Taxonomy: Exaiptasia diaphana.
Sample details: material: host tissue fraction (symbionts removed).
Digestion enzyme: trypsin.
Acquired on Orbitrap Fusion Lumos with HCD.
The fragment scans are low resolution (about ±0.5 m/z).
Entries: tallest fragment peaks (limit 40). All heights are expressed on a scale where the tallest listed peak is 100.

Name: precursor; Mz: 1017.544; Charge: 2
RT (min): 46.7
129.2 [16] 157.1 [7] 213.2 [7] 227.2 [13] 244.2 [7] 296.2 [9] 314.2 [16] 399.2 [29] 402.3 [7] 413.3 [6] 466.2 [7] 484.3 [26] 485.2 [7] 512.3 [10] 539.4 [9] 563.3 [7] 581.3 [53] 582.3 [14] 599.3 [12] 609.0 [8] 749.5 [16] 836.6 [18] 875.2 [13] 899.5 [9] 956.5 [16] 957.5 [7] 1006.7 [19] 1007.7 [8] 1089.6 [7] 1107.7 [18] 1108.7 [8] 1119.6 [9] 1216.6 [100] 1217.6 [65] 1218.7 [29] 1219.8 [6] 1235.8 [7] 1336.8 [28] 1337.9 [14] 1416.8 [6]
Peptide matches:
#1 GVEPDTVTQTGISPLHLAAK [very strong, 99%]
Molecular formula: C89H148N24O30; Calculated mass: 2033.0793 Da; Intensity explained: 42%; Backbone bonds with an ion: 11 of 19; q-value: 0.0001; Precursor neutral mass: 2033.073 Da
Labelled peaks:
| m/z | ion |
|---|---|
| 581.3 | b6-H2O |
| 1336.8 | y13 |
| 1006.7 | y10 |
| 836.6 | y8 |
| 1107.7 | y11 |
| 129.2 | a2 or y1-H2O |
| 749.5 | y7 |
| 582.3 | b6-H2O 13C |
| 1337.9 | y13 13C |
| 875.2 | y17²⁺ |
| 599.3 | b6 |
| 539.4 | y5 |
| 899.5 | a9 |
| 1108.7 | y11 13C |
| 1007.7 | y10 13C |
| 157.1 | b2 |
| 1235.8 | y12 |
| 1089.6 | y11-H2O |
| 402.3 | y4 |